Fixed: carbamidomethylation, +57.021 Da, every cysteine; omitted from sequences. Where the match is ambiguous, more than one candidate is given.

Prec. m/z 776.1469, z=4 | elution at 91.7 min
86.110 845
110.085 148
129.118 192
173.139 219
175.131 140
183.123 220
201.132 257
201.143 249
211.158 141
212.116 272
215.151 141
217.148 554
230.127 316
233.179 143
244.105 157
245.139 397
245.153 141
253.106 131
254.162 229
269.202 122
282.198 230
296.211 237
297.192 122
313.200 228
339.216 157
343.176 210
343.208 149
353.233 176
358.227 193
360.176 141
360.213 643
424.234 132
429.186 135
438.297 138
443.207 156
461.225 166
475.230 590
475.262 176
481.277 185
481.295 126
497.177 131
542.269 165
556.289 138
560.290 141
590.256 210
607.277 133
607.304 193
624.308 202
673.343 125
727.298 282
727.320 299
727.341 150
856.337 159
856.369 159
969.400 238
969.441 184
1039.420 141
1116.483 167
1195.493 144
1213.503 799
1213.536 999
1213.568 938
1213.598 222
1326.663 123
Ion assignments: y3 +ANR at 360.213; y4 +D at 475.230; y5 +D at 590.256; y6 +H at 727.320; y7 +E at 856.369; y8 +L at 969.441; y9 +F at 1116.483; y10 +P at 1213.568; y10²⁺ at 607.277; y11 +I at 1326.663; b2 +VT at 201.132; b5 +LMD at 560.290; b6 +L at 673.343; y3-NH3 at 343.176; b5-H2O at 542.269; immonium R at 129.118
First choice: VTLMDLSSSMLVGVAASLIPFLEHDDANR
Estimated probability: 90%
Molecular formula: C135H221N35O44S2; Mass error: +0.4 ppm; Matched intensity: 29%; Source protein: Bifunctional DNA-directed RNA polymerase subunit beta-beta' (rpoBC, O25806); Position in protein: 664-692; Protein's organism: Helicobacter pylori; Observed mass: 3100.558 Da

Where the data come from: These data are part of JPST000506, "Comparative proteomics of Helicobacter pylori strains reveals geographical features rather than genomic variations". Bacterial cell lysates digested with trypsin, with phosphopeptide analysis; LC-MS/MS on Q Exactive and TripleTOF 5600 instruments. Conditions of this sample: organism: Helicobacter pylori. Cleaved with trypsin.